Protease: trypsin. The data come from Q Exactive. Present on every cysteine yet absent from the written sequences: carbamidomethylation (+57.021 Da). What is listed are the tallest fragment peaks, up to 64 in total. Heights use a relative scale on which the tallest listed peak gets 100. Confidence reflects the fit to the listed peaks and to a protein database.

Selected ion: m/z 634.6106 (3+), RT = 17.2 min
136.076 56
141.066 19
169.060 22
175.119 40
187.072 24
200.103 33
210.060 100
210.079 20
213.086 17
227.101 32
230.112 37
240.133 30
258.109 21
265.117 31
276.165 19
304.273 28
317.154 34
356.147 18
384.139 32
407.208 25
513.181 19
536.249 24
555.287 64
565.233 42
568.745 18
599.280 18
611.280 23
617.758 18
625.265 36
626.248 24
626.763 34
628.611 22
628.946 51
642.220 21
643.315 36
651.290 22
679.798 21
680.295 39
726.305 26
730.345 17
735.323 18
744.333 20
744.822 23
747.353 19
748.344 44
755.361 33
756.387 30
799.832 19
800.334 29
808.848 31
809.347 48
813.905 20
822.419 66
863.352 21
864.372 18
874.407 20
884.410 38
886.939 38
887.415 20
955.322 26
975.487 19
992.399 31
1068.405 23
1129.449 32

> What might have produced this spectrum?
EGVEETKHEDDPEMTR - 99%

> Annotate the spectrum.
175.119 = y1 +R; 276.165 = y2 +T; 407.208 = y3 +M; 536.249 = y4 +E; 317.154 = y5++ +P; 748.344 = y6 +D; 863.352 = y7 +D; 992.399 = y8 +E; 1129.449 = y9 +H; 565.233 = y9++; 679.798 = y11++ +TK; 744.333 = y12++ +E; 808.848 = y13++ +E; 187.072 = b2 +EG; 864.372 = b15++; 735.323 = y12-H2O++; 799.832 = y13-H2O++; 800.334 = y13-NH3++; 169.060 = b2-H2O; 755.361 = b7-H2O; 568.745 = b10-H2O++; 626.248 = b11-H2O++; 626.763 = b11-NH3++; 628.611 = parent-H2O+++; 628.946 = parent-NH3+++; 809.347 = y13++ 13C

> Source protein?
Microneme protein MIC5 (TGGT1_277080, S7W847), residues 89 to 104.

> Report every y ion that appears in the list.
y1, y2, y3, y4, y5, y6, y7, y8, y9, y11, y12 and y13.

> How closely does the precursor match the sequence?
Calculation gives m/z 634.6109, hence an error of -0.5 ppm.

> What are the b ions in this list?
b2 and b15.